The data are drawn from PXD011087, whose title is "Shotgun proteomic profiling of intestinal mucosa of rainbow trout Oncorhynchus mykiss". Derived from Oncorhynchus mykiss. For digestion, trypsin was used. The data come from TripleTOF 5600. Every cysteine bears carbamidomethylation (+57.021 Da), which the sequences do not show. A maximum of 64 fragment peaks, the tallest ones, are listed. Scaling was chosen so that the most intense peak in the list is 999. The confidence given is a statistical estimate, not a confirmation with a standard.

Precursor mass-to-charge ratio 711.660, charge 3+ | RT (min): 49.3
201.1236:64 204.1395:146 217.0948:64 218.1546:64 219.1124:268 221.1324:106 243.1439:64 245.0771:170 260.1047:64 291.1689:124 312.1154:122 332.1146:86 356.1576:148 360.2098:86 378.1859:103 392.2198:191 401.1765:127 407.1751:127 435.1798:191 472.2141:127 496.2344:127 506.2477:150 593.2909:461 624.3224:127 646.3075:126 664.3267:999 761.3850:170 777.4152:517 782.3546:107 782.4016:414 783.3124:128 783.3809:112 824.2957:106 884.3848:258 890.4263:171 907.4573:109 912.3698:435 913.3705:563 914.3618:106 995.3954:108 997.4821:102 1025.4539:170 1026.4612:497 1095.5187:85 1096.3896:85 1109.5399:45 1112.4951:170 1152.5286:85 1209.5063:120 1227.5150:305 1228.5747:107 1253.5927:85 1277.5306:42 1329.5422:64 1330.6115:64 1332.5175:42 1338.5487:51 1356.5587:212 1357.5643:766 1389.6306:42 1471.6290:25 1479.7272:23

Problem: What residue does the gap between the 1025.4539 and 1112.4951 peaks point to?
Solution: Delta = 87.0412; match: serine (S) (residue mass 87.0320).

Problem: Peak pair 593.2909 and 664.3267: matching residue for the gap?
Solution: A gap of 71.0358 fits alanine (A), residue mass 71.0371.

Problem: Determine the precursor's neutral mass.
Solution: The neutral mass is 2131.958 Da, from (m/z − 1.00728) × 3.

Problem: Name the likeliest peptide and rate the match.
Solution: [Gln->pyro-Glu]-QAEAERDELSDELASNTSGK, probability 99%

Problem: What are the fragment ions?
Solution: {"y3": 291.1689, "b3": 312.1154, "y4": 392.2198, "internal-ERD": 401.1765, "internal-AERD": 472.2141, "y5": 506.2477, "y6": 593.2909, "y7-18": 646.3075, "y7": 664.3267, "y8": 777.4152, "b7": 783.3124, "b8": 912.3698, "b9": 1025.4539, "b10": 1112.4951, "b11-18": 1209.5063, "b11": 1227.5150, "b12-18": 1338.5487, "b12": 1356.5587}

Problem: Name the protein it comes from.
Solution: Myosin motor domain-containing protein (GSONMT00015812001, A0A060XNK2), residues 1769 to 1788; number of other genes with the same peptide: 3.

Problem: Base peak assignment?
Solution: It is y7 at m/z 664.3267: the last 7 residues (ASNTSGK), charge 1+.

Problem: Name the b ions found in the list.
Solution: b3, b7, b8, b9, b10, b11 and b12.

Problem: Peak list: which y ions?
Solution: y3, y4, y5, y6, y7 and y8.